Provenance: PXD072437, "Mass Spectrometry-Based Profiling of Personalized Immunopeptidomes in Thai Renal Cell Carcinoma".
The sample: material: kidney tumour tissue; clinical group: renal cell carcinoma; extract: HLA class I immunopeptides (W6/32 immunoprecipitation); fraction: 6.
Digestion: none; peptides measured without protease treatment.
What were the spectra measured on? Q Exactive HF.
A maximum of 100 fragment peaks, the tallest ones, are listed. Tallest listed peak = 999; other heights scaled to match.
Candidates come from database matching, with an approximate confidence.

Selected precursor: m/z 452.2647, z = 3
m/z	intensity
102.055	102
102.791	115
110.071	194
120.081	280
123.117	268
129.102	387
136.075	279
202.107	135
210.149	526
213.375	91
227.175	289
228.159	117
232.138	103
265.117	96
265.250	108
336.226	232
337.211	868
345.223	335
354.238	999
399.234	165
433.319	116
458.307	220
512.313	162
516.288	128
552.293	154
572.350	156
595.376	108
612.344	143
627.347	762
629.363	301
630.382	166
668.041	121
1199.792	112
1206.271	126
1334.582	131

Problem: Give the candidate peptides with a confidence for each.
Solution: RELLDVGNIGRL
Reliability: 0.99

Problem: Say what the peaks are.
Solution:
102.055,immonium E
345.223,y3+
399.234,b3+
458.307,y4+
512.313,b4+
572.350,y5+
612.344,b11++
627.347,b5+

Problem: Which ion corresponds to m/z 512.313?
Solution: The peak at m/z 512.313 is assigned to b4+, which represents the first 4 residues (RELL), charge 1+.

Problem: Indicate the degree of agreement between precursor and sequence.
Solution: Against the calculated m/z of 452.2649, the error is -0.4 ppm.